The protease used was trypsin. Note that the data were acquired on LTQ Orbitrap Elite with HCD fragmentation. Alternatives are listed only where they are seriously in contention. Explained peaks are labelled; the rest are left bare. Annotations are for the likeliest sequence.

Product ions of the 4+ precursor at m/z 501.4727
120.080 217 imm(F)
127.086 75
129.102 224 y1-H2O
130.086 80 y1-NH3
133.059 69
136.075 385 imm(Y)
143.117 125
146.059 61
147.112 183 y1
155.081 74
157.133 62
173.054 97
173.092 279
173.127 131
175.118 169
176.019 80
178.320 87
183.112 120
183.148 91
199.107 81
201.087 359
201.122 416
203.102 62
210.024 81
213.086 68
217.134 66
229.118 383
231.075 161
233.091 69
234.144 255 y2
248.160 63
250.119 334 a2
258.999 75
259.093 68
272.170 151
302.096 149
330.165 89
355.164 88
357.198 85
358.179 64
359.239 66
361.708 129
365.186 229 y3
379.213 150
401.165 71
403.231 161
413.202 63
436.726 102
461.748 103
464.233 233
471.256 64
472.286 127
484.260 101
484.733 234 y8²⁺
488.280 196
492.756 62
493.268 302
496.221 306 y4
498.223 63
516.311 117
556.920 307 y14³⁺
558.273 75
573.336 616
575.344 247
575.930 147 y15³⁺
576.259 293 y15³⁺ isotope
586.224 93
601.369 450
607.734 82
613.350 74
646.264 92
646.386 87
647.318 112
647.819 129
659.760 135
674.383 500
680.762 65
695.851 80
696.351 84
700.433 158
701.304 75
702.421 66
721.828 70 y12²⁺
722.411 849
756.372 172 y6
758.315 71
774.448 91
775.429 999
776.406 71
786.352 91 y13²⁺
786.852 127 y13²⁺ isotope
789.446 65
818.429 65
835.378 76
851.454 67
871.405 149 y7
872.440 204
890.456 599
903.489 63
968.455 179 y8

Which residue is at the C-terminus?
That is lysine (K).

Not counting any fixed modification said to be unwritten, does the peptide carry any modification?
None.

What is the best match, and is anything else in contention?
NYGPEAHEHPDFIMMSK
Match probability: 99%